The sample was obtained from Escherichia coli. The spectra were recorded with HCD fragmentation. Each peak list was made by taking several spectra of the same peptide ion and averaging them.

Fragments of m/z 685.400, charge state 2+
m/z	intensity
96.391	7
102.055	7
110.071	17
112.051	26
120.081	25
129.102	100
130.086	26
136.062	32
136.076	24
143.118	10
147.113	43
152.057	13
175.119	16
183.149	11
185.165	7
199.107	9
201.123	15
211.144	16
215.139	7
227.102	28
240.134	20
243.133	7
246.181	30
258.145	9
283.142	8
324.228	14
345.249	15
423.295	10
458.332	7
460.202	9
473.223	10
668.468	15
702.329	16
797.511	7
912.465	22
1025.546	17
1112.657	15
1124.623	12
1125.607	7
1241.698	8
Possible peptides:
1. KESDIEPLIVVK: 99%
PTMs: none | Elemental formula: C62H108N14O20 | Theoretical neutral mass: 1368.7864 Da | Explained intensity: 58% | Bond coverage: 9 of 11 | Protein: Bifunctional glutathionylspermidine synthetase/amidase (gss, P0AES0) | Protein positions: 607-618 | Species: Escherichia coli | Stretches of unproven order: S3-D4, P7-L8
Peak assignments: 129.10 [y1-H2O+] | 147.11 [y1+] | 246.18 [y2+] | 130.09 [y1-NH3+] | 912.47 [b8+] | 240.13 [b2-H2O+] | 1025.55 [b9+] | 702.33 [b6+] | 345.25 [y3+] | 1112.66 [y10+] | 668.47 [y6+] | 324.23 [internal PLI] | 1124.62 [b10+] | 423.30 [internal PLIV] | 460.20 [b4+] | 258.15 [b2+] | 1241.70 [y11+] | 1125.61 [b10+ 13C] | 458.33 [y4+] | 797.51 [y7+] | 102.06 [immonium E]